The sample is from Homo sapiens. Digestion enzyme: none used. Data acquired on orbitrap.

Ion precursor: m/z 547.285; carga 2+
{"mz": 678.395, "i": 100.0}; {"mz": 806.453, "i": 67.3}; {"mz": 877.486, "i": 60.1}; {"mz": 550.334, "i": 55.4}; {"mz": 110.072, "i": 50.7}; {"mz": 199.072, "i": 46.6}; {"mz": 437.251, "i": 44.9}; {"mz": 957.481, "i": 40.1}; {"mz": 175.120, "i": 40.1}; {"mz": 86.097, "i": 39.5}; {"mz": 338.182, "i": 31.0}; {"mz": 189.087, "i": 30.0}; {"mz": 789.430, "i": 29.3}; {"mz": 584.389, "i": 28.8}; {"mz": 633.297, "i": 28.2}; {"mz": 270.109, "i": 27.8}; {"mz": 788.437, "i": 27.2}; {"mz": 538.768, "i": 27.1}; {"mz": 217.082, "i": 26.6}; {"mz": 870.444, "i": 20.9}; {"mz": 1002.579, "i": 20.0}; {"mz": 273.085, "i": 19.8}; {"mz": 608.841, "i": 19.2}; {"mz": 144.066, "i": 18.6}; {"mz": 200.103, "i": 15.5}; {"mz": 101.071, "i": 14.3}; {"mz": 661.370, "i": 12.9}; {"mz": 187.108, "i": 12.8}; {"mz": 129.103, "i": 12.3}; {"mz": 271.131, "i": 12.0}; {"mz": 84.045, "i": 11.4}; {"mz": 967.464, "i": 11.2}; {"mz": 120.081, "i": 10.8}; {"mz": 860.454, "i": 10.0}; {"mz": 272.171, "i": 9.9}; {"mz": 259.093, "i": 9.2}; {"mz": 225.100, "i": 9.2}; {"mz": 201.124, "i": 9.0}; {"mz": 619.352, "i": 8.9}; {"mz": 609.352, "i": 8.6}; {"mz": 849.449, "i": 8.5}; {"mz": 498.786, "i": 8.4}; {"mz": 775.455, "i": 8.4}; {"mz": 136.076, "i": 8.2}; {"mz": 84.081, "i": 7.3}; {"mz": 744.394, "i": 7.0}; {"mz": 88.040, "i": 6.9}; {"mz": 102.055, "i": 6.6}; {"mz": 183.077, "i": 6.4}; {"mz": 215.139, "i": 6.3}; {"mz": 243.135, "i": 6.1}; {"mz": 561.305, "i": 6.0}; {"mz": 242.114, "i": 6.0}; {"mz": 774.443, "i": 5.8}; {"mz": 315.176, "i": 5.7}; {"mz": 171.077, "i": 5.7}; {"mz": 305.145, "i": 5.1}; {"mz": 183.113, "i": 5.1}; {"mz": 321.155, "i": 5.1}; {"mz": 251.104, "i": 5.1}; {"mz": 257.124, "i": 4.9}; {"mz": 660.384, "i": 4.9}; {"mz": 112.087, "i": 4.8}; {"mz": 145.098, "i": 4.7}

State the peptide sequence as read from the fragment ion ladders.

Converting the precursor at m/z 547.285 (2+) to neutral mass gives 1092.555 Da.

Starting from water plus a proton (19.018), the y series reads from the C-terminus:
y1 175.120: +156.102 = R
y2 338.182: +163.062 = Y
y3 437.251: +99.069 = V
y4 550.334: +113.083 = L/I
y5 678.395: +128.061 = Q
y6 806.453: +128.058 = Q
y7 877.486: +71.033 = A
From the last y ion up to MH+: 216.08 = a gap that may be C + L/I, or D + T, or E + S (this step gives no order)

Result: <gap 216.08>AQQLVYR, incomplete where a mass is shown. Each L may be isoleucine.

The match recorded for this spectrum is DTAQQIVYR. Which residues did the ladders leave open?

216.08: DT, 216.075 by calculation
Whole peptide: calculated 1092.556 Da, measured 1092.555.

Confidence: firm
Annotated peaks: 84.045 imm Q-NH3 | 86.097 imm L/I | 88.040 a1 | 101.071 imm Q | 112.087 imm R-NH3 | 136.076 imm Y | 175.120 y1 | 189.087 a2 | 199.072 b2-H2O | 200.103 internal AQ | 217.082 b2 | 257.124 internal QQ | 270.109 b3-H2O | 321.155 y2-NH3 | 338.182 y2 | 437.251 y3 | 538.768 precursor-NH3++ | 550.334 y4 | 661.370 y5-NH3 | 678.395 y5 | 789.430 y6-NH3 | 806.453 y6 | 877.486 y7